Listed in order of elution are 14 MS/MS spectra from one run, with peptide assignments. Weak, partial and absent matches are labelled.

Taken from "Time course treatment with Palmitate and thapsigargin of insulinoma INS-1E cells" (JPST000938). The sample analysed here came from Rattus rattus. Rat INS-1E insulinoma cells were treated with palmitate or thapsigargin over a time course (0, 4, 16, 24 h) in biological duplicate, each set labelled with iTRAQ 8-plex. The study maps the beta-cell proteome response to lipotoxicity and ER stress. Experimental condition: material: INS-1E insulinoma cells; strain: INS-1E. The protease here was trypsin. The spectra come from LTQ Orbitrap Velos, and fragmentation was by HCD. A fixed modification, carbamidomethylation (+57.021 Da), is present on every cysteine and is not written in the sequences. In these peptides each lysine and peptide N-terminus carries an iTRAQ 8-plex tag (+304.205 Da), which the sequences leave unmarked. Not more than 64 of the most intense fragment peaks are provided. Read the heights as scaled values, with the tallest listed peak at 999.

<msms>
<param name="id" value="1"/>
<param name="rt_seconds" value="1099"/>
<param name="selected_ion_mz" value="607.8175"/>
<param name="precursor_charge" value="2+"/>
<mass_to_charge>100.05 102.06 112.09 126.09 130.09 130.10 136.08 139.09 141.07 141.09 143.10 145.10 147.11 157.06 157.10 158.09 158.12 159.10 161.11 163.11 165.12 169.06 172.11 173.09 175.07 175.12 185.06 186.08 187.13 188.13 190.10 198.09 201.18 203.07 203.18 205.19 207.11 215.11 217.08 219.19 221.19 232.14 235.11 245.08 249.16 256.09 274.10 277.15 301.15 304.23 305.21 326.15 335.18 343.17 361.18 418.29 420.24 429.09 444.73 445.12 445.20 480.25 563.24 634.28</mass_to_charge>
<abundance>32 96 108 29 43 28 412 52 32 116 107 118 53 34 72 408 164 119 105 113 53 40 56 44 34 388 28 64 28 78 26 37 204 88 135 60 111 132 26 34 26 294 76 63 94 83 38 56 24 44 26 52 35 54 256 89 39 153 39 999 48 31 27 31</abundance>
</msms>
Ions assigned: immonium E 102.06 | immonium R-17 112.09 | immonium Y 136.08 | y1-17 158.09 | y1 175.12 | y2-17 215.11 | y2 232.14 | internal-ASD-18 256.09 | internal-ASD 274.10 | intact tag 305.21 | y3-18 343.17 | y3 361.18 | b1 418.29 | y5 563.24 | y6 634.28
Best candidate: IYASDEGR
Probability: 95%
Modifications: only the fixed ones; Precursor error: -3.4 ppm

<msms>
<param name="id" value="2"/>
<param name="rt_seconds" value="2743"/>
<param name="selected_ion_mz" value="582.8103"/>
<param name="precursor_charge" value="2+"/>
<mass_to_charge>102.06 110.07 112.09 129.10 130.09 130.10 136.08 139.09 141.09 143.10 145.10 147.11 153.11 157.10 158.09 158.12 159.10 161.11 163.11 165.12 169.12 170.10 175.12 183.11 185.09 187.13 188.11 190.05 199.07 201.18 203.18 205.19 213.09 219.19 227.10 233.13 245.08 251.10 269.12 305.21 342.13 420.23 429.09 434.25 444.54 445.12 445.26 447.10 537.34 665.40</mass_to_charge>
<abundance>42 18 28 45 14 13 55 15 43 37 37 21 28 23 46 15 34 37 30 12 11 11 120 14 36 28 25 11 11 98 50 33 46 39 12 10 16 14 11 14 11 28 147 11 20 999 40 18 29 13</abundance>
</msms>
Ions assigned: -
Best candidate: unidentified

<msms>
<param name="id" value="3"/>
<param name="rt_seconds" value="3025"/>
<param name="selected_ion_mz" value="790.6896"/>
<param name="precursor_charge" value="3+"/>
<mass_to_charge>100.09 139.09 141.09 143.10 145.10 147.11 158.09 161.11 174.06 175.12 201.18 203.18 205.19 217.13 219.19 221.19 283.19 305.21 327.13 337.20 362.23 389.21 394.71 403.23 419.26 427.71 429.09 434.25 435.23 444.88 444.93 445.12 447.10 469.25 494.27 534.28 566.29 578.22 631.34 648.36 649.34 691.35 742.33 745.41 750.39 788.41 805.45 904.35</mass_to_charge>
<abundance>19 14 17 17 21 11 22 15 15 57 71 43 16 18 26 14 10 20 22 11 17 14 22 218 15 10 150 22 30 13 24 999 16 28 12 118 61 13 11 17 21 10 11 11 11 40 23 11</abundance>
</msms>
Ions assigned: -
Best candidate: unassigned

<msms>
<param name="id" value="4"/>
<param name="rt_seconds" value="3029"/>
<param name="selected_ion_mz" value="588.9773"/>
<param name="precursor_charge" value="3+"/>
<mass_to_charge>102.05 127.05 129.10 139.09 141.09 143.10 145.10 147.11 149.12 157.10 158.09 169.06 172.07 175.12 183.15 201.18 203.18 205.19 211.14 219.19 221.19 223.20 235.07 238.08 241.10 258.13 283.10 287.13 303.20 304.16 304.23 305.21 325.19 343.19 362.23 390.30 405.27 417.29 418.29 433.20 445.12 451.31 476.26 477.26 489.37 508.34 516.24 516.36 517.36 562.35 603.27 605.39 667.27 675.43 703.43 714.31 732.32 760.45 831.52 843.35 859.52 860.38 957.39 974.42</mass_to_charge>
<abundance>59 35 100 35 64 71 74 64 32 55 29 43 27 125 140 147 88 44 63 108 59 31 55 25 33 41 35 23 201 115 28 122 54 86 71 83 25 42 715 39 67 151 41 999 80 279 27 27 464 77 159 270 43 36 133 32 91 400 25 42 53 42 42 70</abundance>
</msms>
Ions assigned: -
Best candidate: none found

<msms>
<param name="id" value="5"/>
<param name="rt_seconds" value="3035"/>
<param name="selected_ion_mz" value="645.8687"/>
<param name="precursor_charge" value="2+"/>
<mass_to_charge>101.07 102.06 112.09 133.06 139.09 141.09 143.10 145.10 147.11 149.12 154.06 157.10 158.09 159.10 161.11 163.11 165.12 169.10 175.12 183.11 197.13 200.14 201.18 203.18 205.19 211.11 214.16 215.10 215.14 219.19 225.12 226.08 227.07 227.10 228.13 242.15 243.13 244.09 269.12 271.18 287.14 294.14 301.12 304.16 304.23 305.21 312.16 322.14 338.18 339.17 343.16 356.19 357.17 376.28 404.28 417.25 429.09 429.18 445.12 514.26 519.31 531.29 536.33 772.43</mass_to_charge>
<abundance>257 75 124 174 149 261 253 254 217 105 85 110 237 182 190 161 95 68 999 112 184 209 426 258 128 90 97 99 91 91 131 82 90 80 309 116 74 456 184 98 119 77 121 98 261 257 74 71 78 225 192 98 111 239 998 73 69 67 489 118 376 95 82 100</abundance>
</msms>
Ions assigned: immonium Q 101.07 | immonium E 102.06 | immonium R-17 112.09 | y1-17 158.09 | y1 175.12 | y2-17 287.14 | y2 304.16 | intact tag 305.21 | internal-QLN 356.19 | internal-DQL 357.17 | a1 376.28 | b1 404.28 | y3 417.25 | y4-17 514.26 | b2 519.31 | y4 531.29 | y6 772.43
Best candidate: VDQLNLER
Probability: 95%
Modifications: only the fixed ones; Precursor error: -1.4 ppm; Protein match: Phosphatidylinositol 3,4,5-trisphosphate 5-phosphatase 2 (Inppl1, Q9WVR3)

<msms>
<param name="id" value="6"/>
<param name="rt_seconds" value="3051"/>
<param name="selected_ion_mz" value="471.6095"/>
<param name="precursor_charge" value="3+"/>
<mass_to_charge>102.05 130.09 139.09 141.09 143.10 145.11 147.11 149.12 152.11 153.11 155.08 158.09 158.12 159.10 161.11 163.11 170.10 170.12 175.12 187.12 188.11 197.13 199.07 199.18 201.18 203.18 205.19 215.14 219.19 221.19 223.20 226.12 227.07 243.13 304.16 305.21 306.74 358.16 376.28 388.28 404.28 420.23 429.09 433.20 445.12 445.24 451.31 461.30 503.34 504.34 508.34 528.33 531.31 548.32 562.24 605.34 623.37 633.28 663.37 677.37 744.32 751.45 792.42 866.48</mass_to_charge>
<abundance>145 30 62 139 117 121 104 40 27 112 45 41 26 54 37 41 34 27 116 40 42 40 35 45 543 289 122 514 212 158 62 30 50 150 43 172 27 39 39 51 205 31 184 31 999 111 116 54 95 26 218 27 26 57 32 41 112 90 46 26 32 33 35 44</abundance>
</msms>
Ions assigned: -
Best candidate: none found

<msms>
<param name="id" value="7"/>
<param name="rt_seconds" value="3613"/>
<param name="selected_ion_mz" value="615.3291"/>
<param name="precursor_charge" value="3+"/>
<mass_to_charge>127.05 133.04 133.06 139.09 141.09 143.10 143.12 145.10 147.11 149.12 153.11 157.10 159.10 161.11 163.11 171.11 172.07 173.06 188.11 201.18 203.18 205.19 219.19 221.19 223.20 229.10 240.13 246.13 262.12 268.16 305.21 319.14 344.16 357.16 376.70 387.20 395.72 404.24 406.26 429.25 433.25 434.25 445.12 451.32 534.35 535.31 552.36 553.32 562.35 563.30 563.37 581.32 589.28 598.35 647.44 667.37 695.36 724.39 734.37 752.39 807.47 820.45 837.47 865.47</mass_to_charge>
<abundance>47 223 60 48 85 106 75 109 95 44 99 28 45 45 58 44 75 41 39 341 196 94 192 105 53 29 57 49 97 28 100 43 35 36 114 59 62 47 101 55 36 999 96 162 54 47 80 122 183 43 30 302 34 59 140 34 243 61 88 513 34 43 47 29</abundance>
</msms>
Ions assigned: -
Best candidate: no reliable match

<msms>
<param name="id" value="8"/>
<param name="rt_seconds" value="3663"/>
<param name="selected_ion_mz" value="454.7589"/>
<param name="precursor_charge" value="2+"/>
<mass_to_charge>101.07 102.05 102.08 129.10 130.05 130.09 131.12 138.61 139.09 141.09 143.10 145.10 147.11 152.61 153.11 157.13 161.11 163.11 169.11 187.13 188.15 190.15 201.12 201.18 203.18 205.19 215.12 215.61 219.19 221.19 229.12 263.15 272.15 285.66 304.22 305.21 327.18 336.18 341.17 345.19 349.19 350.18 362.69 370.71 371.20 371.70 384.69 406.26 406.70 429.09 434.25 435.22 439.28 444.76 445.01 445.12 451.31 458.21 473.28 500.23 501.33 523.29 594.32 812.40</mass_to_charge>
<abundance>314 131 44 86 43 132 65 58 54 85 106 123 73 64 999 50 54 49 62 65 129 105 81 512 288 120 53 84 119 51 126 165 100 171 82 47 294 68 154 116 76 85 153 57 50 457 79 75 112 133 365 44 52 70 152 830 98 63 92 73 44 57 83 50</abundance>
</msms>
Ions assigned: -
Best candidate: no peptide assigned

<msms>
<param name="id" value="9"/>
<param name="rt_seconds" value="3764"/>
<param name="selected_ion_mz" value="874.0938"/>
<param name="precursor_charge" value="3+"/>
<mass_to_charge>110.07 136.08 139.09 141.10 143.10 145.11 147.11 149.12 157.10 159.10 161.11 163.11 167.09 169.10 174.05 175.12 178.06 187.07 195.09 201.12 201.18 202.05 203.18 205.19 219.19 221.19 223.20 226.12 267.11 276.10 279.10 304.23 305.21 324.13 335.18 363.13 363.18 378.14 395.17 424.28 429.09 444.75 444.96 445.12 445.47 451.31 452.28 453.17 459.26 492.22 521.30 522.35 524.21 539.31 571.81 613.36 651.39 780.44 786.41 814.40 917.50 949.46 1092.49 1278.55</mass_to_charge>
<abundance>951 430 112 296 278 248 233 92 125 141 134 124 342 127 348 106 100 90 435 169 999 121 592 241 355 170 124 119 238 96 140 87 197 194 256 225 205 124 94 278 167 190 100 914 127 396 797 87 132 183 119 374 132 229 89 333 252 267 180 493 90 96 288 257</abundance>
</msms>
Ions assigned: -
Best candidate: unknown

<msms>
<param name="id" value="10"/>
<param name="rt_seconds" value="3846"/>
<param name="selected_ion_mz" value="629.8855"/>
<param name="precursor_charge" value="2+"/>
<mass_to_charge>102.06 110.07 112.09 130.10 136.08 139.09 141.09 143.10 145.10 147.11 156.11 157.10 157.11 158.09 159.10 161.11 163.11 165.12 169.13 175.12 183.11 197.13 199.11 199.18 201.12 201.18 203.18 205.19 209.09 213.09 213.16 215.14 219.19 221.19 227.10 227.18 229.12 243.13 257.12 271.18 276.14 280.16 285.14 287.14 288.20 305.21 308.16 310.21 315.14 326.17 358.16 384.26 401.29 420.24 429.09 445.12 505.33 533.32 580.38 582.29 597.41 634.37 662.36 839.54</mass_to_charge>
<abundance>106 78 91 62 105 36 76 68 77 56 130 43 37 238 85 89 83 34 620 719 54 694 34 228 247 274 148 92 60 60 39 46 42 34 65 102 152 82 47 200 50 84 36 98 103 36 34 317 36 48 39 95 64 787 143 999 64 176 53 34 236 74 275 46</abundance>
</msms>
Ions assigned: immonium E 102.06 | immonium R-17 112.09 | y1-18 157.11 | y1-17 158.09 | y1 175.12 | y2-17 271.18 | y2 288.20 | intact tag 305.21 | internal-EPV-18 308.16 | internal-PVL 310.21 | internal-EPV 326.17 | y3-17 384.26 | y3 401.29 | b1 420.24 | a2 505.33 | b2 533.32 | y5-17 580.38 | y5 597.41 | a3 634.37 | b3 662.36 | y7 839.54
Best candidate: DLEPVLLR
Probability: 90%
Modifications: only the fixed ones; Precursor error: -2.8 ppm; Protein match: Chordin (Chrd, Q63148)

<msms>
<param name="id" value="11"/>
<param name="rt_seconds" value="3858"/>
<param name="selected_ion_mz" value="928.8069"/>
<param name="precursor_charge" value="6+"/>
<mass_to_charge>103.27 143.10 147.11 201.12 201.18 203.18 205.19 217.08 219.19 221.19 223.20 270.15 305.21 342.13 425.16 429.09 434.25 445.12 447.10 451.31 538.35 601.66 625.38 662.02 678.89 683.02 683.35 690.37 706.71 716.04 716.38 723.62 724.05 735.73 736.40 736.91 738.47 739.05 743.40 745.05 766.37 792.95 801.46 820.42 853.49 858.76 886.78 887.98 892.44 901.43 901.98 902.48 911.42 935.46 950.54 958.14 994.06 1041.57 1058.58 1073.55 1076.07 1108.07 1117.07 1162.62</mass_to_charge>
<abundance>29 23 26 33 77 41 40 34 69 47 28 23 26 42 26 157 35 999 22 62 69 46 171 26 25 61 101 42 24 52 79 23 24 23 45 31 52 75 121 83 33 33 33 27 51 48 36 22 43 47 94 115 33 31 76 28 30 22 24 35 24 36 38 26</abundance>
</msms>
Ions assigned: -
Best candidate: unassigned

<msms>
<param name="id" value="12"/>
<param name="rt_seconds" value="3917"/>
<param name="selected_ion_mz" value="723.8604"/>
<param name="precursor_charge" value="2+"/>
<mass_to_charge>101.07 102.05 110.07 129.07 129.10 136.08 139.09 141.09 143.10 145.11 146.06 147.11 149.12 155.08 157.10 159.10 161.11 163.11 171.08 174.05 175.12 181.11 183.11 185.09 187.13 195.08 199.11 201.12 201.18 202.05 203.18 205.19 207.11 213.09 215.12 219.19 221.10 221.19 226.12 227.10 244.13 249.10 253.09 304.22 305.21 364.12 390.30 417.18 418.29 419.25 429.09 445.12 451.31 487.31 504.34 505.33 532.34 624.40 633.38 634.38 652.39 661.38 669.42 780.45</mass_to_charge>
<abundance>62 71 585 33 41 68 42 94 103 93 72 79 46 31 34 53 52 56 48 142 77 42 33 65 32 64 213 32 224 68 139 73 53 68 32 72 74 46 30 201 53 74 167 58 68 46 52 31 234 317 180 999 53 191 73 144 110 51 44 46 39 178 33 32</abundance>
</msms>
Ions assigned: -
Best candidate: no reliable match

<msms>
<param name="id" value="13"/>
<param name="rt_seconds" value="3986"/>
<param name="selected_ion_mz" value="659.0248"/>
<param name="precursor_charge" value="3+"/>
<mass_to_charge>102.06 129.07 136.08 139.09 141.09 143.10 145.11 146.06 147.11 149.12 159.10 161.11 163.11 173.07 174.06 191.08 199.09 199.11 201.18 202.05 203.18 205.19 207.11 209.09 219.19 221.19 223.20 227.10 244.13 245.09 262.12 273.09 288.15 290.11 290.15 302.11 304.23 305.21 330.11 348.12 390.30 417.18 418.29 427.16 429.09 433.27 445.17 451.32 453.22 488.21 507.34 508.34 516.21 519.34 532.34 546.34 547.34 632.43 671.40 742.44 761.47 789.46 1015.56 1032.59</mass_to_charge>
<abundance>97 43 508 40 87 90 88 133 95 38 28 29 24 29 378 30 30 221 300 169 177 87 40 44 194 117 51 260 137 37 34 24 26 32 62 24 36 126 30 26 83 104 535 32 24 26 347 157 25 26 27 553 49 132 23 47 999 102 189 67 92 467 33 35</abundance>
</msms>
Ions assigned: -
Best candidate: unassigned

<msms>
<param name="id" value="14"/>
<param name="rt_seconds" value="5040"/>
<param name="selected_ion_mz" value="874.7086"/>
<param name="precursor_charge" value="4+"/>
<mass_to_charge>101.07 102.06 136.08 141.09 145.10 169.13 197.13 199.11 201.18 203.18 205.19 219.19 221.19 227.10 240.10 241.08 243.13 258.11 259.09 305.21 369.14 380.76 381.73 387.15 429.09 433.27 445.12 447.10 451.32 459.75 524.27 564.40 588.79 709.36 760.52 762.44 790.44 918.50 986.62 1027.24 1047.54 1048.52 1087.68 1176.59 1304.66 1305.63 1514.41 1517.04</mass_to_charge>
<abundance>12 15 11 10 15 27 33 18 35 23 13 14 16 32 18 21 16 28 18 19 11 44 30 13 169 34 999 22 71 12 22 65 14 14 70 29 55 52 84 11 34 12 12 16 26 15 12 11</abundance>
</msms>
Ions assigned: -
Best candidate: unknown